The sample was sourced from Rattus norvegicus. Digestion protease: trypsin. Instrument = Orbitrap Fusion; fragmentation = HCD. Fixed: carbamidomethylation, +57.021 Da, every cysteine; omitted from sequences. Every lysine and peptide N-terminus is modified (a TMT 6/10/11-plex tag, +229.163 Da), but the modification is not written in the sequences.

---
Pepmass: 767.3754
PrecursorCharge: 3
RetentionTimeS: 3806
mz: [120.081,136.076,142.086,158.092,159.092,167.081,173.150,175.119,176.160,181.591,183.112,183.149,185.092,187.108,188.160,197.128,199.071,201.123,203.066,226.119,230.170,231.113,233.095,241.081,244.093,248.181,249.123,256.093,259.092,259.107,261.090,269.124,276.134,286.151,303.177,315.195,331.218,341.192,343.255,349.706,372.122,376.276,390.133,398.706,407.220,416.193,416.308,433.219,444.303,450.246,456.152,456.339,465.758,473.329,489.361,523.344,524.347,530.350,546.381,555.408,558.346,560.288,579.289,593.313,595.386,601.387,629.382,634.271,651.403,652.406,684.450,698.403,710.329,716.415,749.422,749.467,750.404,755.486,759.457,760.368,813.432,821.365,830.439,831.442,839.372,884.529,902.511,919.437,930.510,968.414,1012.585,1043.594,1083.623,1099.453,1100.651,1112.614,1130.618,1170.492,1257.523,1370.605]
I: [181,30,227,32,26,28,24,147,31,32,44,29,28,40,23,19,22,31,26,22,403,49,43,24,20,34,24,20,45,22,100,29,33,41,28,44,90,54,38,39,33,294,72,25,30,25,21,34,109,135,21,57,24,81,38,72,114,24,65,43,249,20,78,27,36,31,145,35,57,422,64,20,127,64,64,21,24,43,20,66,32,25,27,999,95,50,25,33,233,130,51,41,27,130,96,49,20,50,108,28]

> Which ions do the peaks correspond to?
175.119  y1+ +R
303.177  y2+ +Q
450.246  y3+ +F
579.289  y4+ +E
710.329  y5+ +M
839.372  y6+ +E
968.414  y7+ +E
1099.453  y8+ +M
1170.492  y9+ +A
1257.523  y10+ +S
1370.605  y11+ +L
331.218  b1+ +T
444.303  b2+ +L
558.346  b3+ +N
629.382  b4+ +A
716.415  b5+ +S
831.442  b6+ +D
930.510  b7+ +V
1043.594  b8+ +L
1130.618  b9+ +S
158.092  y1-NH3+
286.151  y2-NH3+
433.219  y3-NH3+
821.365  y6-H2O+
698.403  b5-H2O+
813.432  b6-H2O+
1112.614  b9-H2O+
416.308  a2+
530.350  a3+
601.387  a4+
902.511  a7+
183.112  internal-LS-H2O
201.123  internal-LS
203.066  internal-SD
233.095  internal-ME-CO
241.081  internal-EE-H2O
259.092  internal-EE
261.090  internal-ME
276.134  internal-FQ
372.122  internal-MEE-H2O
390.133  internal-MEE
120.081  imm F
230.170  intact tag

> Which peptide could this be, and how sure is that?
TLNASDVLSAMEEMEFQR
P(correct): 0.99
Not ruled out: none found

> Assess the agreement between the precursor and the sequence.
m/z calculated: 767.3749. Resulting error: +0.7 ppm.

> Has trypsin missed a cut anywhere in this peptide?
The peptide contains none.